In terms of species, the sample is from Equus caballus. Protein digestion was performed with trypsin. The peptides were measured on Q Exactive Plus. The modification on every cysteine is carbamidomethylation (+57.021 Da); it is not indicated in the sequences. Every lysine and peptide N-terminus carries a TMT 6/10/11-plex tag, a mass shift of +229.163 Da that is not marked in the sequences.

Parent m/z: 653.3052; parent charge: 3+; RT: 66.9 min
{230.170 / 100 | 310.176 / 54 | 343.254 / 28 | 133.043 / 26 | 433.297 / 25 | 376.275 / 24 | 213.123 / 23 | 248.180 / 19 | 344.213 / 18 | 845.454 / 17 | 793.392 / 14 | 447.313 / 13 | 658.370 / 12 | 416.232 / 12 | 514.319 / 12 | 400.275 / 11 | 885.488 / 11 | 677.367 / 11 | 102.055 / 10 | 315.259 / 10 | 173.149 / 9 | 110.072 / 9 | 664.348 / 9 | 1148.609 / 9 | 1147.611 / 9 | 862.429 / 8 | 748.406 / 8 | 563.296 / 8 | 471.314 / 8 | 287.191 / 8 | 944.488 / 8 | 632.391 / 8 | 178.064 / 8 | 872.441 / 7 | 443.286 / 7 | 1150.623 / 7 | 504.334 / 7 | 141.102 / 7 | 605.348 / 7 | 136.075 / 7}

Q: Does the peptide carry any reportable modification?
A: No, none.

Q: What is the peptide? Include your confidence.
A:
  ADFTECCPADDKA | 99%

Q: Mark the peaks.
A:
102.06	imm E
133.04	imm C(cam)
230.17	cleaved tag
416.23	b2
447.31	y2
563.30	b3
664.35	b4
677.37	y4
748.41	y5
793.39	b5
845.45	y6

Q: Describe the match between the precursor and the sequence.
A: The error is -1.3 ppm, given a calculated m/z of 653.3060.

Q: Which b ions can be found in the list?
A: b2, b3, b4 and b5.